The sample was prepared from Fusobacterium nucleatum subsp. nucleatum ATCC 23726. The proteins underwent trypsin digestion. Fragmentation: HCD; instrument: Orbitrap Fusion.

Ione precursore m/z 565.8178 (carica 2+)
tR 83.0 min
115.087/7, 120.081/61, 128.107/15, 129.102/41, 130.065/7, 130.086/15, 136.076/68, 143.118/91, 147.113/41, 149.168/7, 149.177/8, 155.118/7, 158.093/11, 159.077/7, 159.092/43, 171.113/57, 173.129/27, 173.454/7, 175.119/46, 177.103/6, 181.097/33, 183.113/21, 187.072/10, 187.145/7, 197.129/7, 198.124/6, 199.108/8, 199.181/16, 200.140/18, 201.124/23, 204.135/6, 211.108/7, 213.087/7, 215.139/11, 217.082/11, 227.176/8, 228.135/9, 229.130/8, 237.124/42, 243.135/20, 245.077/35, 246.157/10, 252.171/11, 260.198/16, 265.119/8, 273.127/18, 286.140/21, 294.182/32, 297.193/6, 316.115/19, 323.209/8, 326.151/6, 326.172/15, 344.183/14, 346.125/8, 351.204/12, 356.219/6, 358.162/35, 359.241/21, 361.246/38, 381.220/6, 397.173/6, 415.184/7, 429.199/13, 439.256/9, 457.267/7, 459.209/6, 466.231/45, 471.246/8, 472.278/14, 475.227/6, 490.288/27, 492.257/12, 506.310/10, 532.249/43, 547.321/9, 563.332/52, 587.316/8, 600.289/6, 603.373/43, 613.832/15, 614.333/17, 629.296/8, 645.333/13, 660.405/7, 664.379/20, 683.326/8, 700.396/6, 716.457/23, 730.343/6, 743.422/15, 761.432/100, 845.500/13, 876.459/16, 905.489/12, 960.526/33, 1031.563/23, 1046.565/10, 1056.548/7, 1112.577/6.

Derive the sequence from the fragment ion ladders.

Precursor m/z 565.8178, charge 2+, neutral mass 1129.621 Da.

y ladder, starting at 19.018 for water plus a proton, read from the C-terminus:
y1 147.113: +128.095 = K
y2 260.198: +113.085 = L/I
y3 361.246: +101.048 = T
y4 490.288: +129.042 = E
y5 603.373: +113.085 = L/I
y6 716.457: +113.084 = L/I
y7 845.500: +129.043 = E
y8 960.526: +115.026 = D
y9 1031.563: +71.037 = A
Gap from the last y ion to MH+: 99.07 = V

b ladder (N-terminus first), start = proton (1.007):
b2 171.113: +170.106 = a gap that may be A + V, or G + L/I (this step gives no order)
b3 286.140: +115.027 = D
b4 415.184: +129.044 = E

The peptide matched here is VADEILETLK; its mass is calculated as 1129.623 Da. The ladders do not distinguish L from I.

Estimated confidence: 0.99
Peak annotations: 129.102 [y1-H2O], 130.086 [y1-NH3], 143.118 [a2], 147.113 [y1], 171.113 [b2], 260.198 [y2], 286.140 [b3], 316.115 [internal-ADE], 326.172 [internal-LET-H2O], 344.183 [internal-LET], 356.219 [internal-EIL], 358.162 [internal-DEI], 361.246 [y3], 397.173 [b4-H2O], 415.184 [b4], 429.199 [internal-ADEI], 457.267 [internal-ILET], 471.246 [internal-DEIL], 472.278 [y4-H2O], 490.288 [y4], 603.373 [y5], 716.457 [y6], 845.500 [y7], 960.526 [y8], 1031.563 [y9]